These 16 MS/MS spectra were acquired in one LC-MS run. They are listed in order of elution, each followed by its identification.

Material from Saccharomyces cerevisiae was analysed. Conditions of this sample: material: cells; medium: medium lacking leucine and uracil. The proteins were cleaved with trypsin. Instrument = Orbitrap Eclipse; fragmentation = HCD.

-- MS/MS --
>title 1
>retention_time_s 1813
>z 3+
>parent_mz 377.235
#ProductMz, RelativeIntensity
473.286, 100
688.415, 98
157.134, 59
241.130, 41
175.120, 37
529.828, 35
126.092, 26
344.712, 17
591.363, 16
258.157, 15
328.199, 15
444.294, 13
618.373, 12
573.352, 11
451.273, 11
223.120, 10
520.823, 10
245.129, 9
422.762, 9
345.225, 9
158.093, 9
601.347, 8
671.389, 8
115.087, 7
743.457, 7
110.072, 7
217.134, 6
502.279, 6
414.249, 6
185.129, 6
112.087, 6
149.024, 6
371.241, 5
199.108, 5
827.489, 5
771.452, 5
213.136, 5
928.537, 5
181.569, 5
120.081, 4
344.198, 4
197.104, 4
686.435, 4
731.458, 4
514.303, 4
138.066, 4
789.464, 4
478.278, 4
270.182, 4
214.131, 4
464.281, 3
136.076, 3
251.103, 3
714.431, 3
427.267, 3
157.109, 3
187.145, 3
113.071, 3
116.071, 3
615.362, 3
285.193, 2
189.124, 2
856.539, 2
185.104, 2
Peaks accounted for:
175.120 y1 +R
345.225 y2 +K[+42.0106]
444.294 y3 +V
591.363 y4 +F
688.415 y5 +P
344.712 y5^2
422.762 y6^2 +R
473.286 y7^2 +T
529.828 y8^2 +L
185.129 b2 +AL
157.109 y1-18
158.093 y1-17
328.199 y2-17
427.267 y3-17
573.352 y4-18
671.389 y5-17
827.489 y6-17
414.249 y6-17^2
928.537 y7-17
464.281 y7-18^2
520.823 y8-18^2
157.134 a2
217.134 internal PF-28
245.129 internal PF
258.157 internal TR
270.182 internal VK[+42.0106]
344.198 internal PFV
371.241 internal LTR
502.279 internal TRPF
514.303 internal PFVK[+42.0106]
112.087 Imm-R-17
120.081 Imm-F
126.092 Imm-K(ac)-17
Candidate: ALTRPFVK[+42.0106]R (confidence 0.99)

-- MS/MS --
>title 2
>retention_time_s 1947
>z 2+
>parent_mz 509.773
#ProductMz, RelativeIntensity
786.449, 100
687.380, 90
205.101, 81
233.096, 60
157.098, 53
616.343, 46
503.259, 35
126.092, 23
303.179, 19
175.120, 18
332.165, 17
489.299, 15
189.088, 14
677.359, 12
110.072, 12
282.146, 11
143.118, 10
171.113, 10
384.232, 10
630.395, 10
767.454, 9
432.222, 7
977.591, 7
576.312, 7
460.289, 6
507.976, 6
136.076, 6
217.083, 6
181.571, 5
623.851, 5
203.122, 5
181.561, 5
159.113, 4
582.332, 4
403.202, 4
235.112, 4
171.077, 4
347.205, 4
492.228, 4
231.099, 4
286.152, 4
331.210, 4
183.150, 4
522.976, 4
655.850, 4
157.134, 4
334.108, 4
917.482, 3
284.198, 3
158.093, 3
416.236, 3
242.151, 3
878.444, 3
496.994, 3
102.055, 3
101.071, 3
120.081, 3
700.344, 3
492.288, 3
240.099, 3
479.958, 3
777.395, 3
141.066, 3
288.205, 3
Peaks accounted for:
175.120 y1 +R
303.179 y2 +Q
432.222 y3 +E
503.259 y4 +A
616.343 y5 +L
687.380 y6 +A
786.449 y7 +V
917.482 y8 +M
233.096 b2 +TM
332.165 b3 +V
403.202 b4 +A
158.093 y1-17
286.152 y2-17
205.101 a2
143.118 internal VA-28
171.113 internal VA
284.198 internal VAL
101.071 Imm-Q
102.055 Imm-E
Candidate: TMVALAEQR (confidence 0.99)

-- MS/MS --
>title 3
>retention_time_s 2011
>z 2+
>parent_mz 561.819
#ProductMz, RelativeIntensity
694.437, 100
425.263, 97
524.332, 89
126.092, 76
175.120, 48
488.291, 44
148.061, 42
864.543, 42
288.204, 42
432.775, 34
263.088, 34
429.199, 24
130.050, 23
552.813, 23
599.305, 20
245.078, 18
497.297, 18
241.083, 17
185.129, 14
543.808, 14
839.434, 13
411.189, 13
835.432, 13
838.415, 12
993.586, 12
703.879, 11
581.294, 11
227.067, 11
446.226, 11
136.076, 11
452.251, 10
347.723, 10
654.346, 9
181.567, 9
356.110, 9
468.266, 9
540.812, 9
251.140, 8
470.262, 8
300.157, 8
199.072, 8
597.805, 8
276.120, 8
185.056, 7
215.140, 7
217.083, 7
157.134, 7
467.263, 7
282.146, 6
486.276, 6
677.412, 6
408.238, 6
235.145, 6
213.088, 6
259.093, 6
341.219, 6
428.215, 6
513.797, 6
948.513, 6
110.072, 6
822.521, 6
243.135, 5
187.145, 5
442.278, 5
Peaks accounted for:
175.120 y1 +R
288.204 y2 +I
425.263 y3 +H
341.219 b3 +INL
470.262 b4 +E
835.432 b7 +LDH
948.513 b8 +I
408.238 y3-17
452.251 b4-18
552.813 prec-18^2
110.072 Imm-H
Candidate: INLELDHIR (confidence 0.90)

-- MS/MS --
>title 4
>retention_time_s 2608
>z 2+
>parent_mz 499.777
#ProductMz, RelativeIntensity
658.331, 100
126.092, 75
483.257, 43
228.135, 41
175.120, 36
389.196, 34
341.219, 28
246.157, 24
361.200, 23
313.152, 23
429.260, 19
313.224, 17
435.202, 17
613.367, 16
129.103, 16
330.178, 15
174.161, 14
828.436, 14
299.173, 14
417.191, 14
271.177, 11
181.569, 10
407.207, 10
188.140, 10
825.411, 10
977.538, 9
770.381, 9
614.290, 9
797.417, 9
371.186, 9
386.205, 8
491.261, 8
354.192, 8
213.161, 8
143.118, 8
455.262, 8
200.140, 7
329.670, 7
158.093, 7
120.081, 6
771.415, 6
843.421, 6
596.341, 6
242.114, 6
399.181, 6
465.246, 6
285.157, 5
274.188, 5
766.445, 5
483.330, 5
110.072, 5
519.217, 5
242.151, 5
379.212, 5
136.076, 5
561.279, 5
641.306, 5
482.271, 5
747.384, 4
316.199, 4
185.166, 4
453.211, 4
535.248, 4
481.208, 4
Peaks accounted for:
175.120 y1 +R
361.200 y2 +W
561.279 y4 +AE
658.331 y5 +P
329.670 y5^2
771.415 y6 +I
828.436 y7 +G
228.135 b2 +K[+42.0106]G
341.219 b3 +I
158.093 y1-17
641.306 y5-17
246.157 b5-18^2
143.118 a1
200.140 a2
313.224 a3
491.261 prec-17^2
126.092 Imm-K(ac)-17
Candidate: K[+42.0106]GIPAEWR (confidence 0.99)

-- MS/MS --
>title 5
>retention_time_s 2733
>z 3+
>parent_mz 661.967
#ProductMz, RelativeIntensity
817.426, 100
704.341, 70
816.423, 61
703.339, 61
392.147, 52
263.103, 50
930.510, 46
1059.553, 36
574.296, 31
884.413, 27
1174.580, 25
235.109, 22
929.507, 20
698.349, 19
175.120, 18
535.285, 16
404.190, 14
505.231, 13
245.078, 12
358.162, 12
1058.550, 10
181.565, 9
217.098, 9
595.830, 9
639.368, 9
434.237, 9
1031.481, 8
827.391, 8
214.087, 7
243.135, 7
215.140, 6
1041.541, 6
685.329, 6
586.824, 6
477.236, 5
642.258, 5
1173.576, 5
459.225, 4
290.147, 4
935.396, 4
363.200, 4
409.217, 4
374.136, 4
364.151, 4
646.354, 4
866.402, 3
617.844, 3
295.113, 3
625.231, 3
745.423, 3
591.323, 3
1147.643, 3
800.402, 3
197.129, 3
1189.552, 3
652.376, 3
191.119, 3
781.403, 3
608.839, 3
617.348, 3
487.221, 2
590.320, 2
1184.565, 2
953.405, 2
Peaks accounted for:
175.120 y1 +R
363.200 y3 +ST
434.237 y4 +A
535.285 y5 +T
698.349 y6 +Y
827.391 y7 +E
884.413 y8 +G
1031.481 y9 +F
1189.552 y11 +GT
295.113 b2 +FM[+15.9949]
625.231 b5 +TND
953.405 b8 +K[+42.0106]GT
866.402 y8-18
935.396 b8-18
Candidate: FM[+15.9949]TNDK[+42.0106]GTFGEYTASTR (confidence 0.90)

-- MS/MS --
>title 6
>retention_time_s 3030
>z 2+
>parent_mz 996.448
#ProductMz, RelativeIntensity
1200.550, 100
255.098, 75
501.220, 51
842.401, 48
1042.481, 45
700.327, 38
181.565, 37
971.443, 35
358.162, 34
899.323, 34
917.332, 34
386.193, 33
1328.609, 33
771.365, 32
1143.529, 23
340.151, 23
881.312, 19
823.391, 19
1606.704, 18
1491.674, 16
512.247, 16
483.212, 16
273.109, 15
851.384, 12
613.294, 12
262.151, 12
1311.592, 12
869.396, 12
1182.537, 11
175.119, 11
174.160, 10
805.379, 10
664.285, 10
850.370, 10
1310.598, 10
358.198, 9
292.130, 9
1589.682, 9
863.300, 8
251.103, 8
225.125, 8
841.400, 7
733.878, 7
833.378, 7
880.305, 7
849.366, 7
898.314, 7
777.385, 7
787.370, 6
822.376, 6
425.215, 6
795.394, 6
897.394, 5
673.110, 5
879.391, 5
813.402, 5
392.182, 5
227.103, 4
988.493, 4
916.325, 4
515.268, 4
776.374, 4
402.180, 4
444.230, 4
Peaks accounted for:
175.119 y1 +R
262.151 y2 +S
425.215 y3 +Y
512.247 y4 +S
613.294 y5 +T
700.327 y6 +S
771.365 y7 +A
842.401 y8 +A
971.443 y9 +E
1042.481 y10 +A
1143.529 y11 +T
1200.550 y12 +G
1328.609 y13 +Q
1491.674 y14 +Y
1606.704 y15 +D
273.109 b2 +[+42.0106]-TE
386.193 b3 +L
501.220 b4 +D
664.285 b5 +Y
849.366 b7 +QG
1182.537 y12-18
1310.598 y13-18
1311.592 y13-17
1589.682 y15-17
851.384 y16-18^2
255.098 b2-18
483.212 b4-18
358.198 a3
251.103 internal SY
292.130 internal YQ
340.151 internal ELD-18
358.162 internal ELD
392.182 internal LDY
Candidate: [+42.0106]-TELDYQGTAEAASTSYSR (confidence 0.99)

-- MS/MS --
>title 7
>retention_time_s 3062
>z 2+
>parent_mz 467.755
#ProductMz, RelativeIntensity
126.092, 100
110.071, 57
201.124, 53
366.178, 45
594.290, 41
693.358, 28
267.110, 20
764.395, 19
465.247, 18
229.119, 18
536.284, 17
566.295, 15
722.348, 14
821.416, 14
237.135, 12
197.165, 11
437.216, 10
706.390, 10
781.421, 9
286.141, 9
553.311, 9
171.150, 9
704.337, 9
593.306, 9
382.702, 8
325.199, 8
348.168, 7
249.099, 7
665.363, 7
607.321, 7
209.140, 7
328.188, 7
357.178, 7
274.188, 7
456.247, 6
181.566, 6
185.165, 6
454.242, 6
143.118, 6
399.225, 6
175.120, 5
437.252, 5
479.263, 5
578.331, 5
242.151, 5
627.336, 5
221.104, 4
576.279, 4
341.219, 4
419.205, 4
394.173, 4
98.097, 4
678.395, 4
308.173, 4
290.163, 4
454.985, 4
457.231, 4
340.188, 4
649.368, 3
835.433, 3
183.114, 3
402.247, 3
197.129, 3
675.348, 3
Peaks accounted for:
175.120 y1 +R
437.216 y3 +DF
607.321 y4 +K[+42.0106]
722.348 y5 +D
821.416 y6 +V
328.188 b3 +LVD
419.205 y3-18
704.337 y5-18
185.165 a2
126.092 Imm-K(ac)-17
143.118 Imm-K(ac)
Candidate: LVDK[+42.0106]DFR (confidence 0.90)

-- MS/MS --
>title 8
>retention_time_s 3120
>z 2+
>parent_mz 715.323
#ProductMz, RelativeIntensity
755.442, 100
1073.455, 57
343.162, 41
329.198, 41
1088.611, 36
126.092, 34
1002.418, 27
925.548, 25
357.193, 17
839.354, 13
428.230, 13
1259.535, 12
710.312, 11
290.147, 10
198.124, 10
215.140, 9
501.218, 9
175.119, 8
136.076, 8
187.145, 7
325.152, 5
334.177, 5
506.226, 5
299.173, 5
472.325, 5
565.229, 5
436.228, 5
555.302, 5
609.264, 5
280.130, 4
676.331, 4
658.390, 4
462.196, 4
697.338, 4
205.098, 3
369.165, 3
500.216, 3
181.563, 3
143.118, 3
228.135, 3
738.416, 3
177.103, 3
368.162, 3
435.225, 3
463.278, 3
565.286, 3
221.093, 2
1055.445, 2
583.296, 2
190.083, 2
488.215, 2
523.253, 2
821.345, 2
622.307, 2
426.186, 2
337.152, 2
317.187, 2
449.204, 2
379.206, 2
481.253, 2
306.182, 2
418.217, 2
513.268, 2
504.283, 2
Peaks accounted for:
175.119 y1 +R
290.147 y2 +D
462.196 y4 +GD
609.264 y5 +F
710.312 y6 +T
839.354 y7 +E
1002.418 y8 +Y
1073.455 y9 +A
1259.535 y10 +W
357.193 b2 +K[+42.0106]W
428.230 b3 +A
821.345 y7-18
1055.445 y9-18
143.118 a1
329.198 a2
126.092 Imm-K(ac)-17
136.076 Imm-Y
Candidate: K[+42.0106]WAYETFGDDR (confidence 0.99)

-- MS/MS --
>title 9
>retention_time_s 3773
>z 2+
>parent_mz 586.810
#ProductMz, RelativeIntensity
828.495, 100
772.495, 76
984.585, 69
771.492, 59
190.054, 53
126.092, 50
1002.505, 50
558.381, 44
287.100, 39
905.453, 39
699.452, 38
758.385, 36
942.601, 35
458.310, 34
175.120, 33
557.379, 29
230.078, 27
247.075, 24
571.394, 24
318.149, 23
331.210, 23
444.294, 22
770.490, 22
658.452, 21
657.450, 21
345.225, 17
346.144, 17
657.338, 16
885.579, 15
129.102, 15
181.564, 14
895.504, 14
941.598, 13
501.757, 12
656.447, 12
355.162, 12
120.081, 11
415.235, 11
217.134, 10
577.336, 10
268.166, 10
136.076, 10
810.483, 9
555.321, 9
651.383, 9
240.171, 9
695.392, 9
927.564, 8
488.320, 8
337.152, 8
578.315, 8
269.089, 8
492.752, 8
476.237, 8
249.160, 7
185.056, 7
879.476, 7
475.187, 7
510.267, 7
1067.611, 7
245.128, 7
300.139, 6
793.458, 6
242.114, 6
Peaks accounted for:
175.120 y1 +R
510.267 y4 +TSF
657.338 y5 +F
758.385 y6 +T
905.453 y7 +F
1002.505 y8 +P
501.757 y8^2
268.166 b2 +K[+42.0106]P
415.235 b3 +F
492.752 y8-18^2
240.171 a2
120.081 Imm-F
126.092 Imm-K(ac)-17
Candidate: K[+42.0106]PFTFTSFR (confidence 0.99)

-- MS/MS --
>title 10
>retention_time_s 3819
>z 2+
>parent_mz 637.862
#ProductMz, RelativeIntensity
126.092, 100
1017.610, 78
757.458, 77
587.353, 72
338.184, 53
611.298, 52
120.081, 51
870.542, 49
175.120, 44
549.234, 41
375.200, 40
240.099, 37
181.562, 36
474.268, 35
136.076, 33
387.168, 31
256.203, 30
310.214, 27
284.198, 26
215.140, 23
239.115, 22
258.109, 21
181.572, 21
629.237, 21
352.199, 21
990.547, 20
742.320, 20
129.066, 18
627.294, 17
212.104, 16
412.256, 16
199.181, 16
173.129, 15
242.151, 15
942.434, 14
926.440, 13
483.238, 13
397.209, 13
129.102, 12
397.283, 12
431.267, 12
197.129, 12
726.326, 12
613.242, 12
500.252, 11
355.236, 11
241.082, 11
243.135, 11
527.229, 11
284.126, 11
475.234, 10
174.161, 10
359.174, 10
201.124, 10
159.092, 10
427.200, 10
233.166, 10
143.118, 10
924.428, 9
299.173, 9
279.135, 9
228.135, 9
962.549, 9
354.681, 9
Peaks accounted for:
175.120 y1 +R
375.200 y3 +AE
474.268 y4 +V
587.353 y5 +L
757.458 y6 +K[+42.0106]
870.542 y7 +L
1017.610 y8 +F
258.109 b2 +EQ
240.099 b2-18
241.082 b2-17
387.168 b3-18
500.252 b4-18
284.198 internal LVA
397.283 internal LK[+42.0106]L
431.267 internal FLK[+42.0106]
120.081 Imm-F
126.092 Imm-K(ac)-17
143.118 Imm-K(ac)
Candidate: EQFLK[+42.0106]LVAER (confidence 0.99)

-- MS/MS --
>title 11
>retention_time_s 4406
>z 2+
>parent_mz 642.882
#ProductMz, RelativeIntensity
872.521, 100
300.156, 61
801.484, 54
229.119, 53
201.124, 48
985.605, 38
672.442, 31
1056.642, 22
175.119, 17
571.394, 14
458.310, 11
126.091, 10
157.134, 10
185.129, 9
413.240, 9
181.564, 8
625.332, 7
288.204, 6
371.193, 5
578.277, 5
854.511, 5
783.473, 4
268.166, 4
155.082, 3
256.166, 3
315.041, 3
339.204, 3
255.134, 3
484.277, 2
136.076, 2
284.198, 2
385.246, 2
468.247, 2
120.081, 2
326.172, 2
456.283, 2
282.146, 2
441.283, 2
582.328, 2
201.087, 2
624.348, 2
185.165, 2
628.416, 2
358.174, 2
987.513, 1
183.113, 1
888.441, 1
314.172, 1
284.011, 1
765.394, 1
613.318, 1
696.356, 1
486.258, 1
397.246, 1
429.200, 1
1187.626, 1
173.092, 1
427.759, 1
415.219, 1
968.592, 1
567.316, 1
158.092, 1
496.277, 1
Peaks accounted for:
175.119 y1 +R
288.204 y2 +L
458.310 y3 +K[+42.0106]
571.394 y4 +L
672.442 y5 +T
801.484 y6 +E
872.521 y7 +A
985.605 y8 +L
1056.642 y9 +A
229.119 b2 +DL
300.156 b3 +A
413.240 b4 +L
484.277 b5 +A
613.318 b6 +E
158.092 y1-17
441.283 y3-17
783.473 y6-18
854.511 y7-18
427.759 y7-18^2
282.146 b3-18
696.356 b7-18
201.124 a2
385.246 a4
456.283 a5
157.134 internal LA-28
173.092 internal AE-28
185.129 internal LA
201.087 internal AE
256.166 internal ALA
284.198 internal LK[+42.0106]
314.172 internal LAE
415.219 internal LAET
126.091 Imm-K(ac)-17
Candidate: DLALAETLK[+42.0106]LR (confidence 0.99)

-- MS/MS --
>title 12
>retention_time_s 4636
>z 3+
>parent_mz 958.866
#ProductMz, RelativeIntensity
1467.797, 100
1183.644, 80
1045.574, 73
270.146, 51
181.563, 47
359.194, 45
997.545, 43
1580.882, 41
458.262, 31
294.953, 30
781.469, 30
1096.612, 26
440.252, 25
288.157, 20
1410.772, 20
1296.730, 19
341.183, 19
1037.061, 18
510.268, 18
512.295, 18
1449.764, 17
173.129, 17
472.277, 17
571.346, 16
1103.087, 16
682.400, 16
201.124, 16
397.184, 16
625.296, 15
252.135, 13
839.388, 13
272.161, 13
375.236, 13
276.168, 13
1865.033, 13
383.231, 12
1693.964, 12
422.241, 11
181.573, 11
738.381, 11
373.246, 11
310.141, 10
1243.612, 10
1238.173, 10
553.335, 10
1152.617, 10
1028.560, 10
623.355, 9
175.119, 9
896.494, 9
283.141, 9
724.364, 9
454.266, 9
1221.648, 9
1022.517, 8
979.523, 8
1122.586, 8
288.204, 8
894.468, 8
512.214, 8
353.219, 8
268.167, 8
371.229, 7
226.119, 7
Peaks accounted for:
175.119 y1 +R
276.168 y2 +T
375.236 y3 +V
512.295 y4 +H
682.400 y5 +K[+42.0106]
781.469 y6 +V
896.494 y7 +D
997.545 y8 +T
1096.612 y9 +V
1183.644 y10 +S
1296.730 y11 +I
1410.772 y12 +N
1467.797 y13 +G
1580.882 y14 +I
1693.964 y15 +L
1865.033 y17 +GN
1045.574 y19^2 +PQ
1103.087 y20^2 +D
1152.617 y21^2 +V
201.124 b2 +IS
288.157 b3 +S
472.277 b5 +IA
571.346 b6 +V
1037.061 y19-17^2
270.146 b3-18
383.231 b4-18
454.266 b5-18
553.335 b6-18
173.129 a2
226.119 internal PQ
272.161 internal SIA
283.141 internal PQG
359.194 internal SSIA
371.229 internal SIAV
397.184 internal PQGN
510.268 internal PQGNL
623.355 internal PQGNLI
Candidate: ISSIAVVDPQGNLIGNISVTDVK[+42.0106]HVTR (confidence 0.98)

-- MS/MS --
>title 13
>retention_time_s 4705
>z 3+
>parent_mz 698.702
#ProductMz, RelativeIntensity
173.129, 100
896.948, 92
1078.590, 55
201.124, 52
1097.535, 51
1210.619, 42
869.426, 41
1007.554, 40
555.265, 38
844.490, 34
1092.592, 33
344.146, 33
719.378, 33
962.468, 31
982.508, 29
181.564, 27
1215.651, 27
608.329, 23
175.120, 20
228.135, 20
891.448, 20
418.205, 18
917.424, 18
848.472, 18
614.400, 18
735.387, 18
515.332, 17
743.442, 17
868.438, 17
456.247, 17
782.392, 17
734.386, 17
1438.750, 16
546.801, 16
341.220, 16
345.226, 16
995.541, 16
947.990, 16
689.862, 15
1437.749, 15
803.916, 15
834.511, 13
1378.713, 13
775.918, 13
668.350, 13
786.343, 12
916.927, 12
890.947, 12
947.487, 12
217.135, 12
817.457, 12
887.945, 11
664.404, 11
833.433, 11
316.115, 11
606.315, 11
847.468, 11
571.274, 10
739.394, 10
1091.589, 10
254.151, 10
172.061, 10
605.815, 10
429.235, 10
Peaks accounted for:
175.120 y1 +R
418.205 y3 +NE
555.265 y4 +H
668.350 y5 +I
782.392 y6 +N
869.426 y7 +S
982.508 y8 +L
1097.535 y9 +D
1210.619 y10 +L
605.815 y10^2
1437.749 y12 +GK[+42.0106]
719.378 y12^2
775.918 y13^2 +I
833.433 y14^2 +D
890.947 y15^2 +D
947.487 y16^2 +L
201.124 b2 +SL
429.235 b4 +LD
173.129 a2
341.220 internal IGK[+42.0106]
344.146 internal LDD
456.247 internal DIGK[+42.0106]
606.315 y10^2+i
891.448 y15^2+i
947.990 y16^2+i
1438.750 y12+i
Candidate: SLLDDIGK[+42.0106]LDLSNIHNER (confidence 0.99)

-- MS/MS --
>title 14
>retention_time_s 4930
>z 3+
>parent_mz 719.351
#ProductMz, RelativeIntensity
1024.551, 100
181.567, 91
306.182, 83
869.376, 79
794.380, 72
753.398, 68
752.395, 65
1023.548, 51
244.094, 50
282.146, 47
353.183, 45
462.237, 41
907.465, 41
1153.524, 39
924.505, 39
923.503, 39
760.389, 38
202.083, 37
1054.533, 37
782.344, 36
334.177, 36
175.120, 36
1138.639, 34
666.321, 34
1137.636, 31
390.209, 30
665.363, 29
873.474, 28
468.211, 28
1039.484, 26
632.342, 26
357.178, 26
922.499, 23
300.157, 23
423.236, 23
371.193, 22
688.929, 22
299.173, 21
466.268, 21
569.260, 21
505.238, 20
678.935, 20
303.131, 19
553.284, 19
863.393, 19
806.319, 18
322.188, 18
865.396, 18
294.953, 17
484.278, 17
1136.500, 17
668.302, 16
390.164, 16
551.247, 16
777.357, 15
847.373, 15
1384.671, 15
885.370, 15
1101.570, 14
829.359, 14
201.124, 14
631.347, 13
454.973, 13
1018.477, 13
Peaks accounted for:
175.120 y1 +R
322.188 y2 +F
666.321 y5 +TNE
794.380 y6 +Q
907.465 y7 +I
1054.533 y8 +F
1384.671 y10 +C[+57.0215]K[+42.0106]
244.094 b2 +DQ
357.178 b3 +I
777.357 y6-17
468.211 b4-17
569.260 b5-17
Candidate: DQIQTWC[+57.0215]K[+42.0106]FIQTNEFR (confidence 0.99)

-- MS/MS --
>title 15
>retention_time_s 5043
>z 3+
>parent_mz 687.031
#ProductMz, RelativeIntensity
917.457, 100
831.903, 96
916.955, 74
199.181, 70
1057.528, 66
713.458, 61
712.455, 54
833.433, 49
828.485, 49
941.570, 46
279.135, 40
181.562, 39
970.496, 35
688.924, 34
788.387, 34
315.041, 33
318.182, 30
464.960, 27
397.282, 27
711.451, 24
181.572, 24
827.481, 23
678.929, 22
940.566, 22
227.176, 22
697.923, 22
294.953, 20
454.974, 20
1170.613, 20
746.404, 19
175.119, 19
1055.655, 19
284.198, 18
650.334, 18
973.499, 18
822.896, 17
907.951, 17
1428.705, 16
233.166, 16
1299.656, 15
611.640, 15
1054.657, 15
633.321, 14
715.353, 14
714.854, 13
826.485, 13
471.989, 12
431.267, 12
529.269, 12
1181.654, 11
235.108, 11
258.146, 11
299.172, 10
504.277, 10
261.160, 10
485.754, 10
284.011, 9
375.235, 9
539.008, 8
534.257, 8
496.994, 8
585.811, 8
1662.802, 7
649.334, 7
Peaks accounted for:
175.119 y1 +R
375.235 y3 +SL
504.277 y4 +E
633.321 y5 +E
746.404 y6 +L
833.433 y7 +S
970.496 y8 +H
485.754 y8^2
1057.528 y9 +S
529.269 y9^2
1170.613 y10 +I
585.811 y10^2
1299.656 y11 +E
650.334 y11^2
1428.705 y12 +E
714.854 y12^2
788.387 y13^2 +F
1662.802 y14 +S
831.903 y14^2
916.955 y15^2 +K[+42.0106]
611.640 y15^3
973.499 y16^2 +L
649.334 y16^3
227.176 b2 +IL
397.282 b3 +K[+42.0106]
822.896 y14-18^2
907.951 y15-18^2
199.181 a2
235.108 internal SF
258.146 internal K[+42.0106]S
284.198 internal LK[+42.0106]
534.257 internal K[+42.0106]SFE
715.353 y12^2+i
917.457 y15^2+i
Candidate: ILK[+42.0106]SFEEISHSLEESLR (confidence 0.99)

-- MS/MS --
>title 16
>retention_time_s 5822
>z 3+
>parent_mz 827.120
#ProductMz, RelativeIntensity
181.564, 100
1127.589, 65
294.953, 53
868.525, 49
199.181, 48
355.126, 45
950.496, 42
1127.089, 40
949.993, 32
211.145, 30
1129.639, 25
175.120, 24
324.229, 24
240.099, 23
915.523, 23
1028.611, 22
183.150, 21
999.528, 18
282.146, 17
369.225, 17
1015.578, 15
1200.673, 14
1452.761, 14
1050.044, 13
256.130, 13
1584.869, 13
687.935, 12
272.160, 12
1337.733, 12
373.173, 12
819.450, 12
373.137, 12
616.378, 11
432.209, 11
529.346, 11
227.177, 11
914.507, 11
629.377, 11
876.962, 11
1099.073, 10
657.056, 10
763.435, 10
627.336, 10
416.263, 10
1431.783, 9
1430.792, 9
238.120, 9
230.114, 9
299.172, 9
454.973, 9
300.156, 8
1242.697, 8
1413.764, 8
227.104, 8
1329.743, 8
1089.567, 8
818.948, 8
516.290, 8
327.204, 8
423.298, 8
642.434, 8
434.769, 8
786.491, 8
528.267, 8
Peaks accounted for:
175.120 y1 +R
416.263 y3 +AK[+42.0106]
529.346 y4 +L
642.434 y5 +L
868.525 y7 +PE
434.769 y7^2
1129.639 y9 +NF
1200.673 y10 +A
1337.733 y11 +H
1452.761 y12 +D
818.948 y14^2 +AL
949.993 y16^2 +FD
999.528 y17^2 +V
1050.044 y18^2 +T
1127.089 y20^2 +GP
227.177 b2 +LI
914.507 b9
1089.567 y19-18^2
199.181 a2
238.120 internal GPT-18
256.130 internal GPT
300.156 internal DAL
819.450 y14^2+i
950.496 y16^2+i
1127.589 y20^2+i
Candidate: LIGPTVFDALDHANFPELLAK[+42.0106]R (confidence 0.99)